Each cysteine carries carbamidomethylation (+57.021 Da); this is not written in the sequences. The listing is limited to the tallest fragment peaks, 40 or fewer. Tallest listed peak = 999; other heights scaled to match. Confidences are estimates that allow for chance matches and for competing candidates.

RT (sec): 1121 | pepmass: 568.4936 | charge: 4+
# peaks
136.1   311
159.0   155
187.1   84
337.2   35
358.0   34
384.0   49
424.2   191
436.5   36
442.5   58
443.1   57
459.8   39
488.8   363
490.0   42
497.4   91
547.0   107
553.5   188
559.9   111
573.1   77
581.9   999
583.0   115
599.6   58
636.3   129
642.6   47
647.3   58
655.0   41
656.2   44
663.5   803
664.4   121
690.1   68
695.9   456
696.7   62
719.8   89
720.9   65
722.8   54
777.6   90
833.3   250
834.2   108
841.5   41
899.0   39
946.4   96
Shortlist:
  DACENKDIYGEEGQGNCRR 99%
PTMs: only the fixed ones; Elemental formula: C88H139N31O36S2; Theoretical neutral mass: 2269.9440 Da; Bond coverage: 11 of 18; Observed mass: 2269.945 Da; Stretches of unproven order: D1-A2, G13-R19
Fragment annotation: 424.2: y7^2; 488.8: y8^2; 553.5: y9^2; 581.9: y10^2; 663.5: y11^2; 719.8: y12^2; 777.6: y13^2; 841.5: y14^2; 599.6: y15^3; 642.6: y16^3; 695.9: y17^3; 187.1: b2; 833.3: b7; 946.4: b8; 159.0: a2; 136.1: Y immonium; 834.2: b7 M+1

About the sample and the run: This one is from Methylorubrum extorquens PA1. Sample details: strain: PA1; material: bacterial cells; setting: in planta (Arabidopsis thaliana phyllosphere). Peptides were generated by digestion with trypsin. Spectra were acquired by HCD fragmentation; the instrument was Orbitrap Fusion. Expect fragment mass errors of up to 0.5 m/z.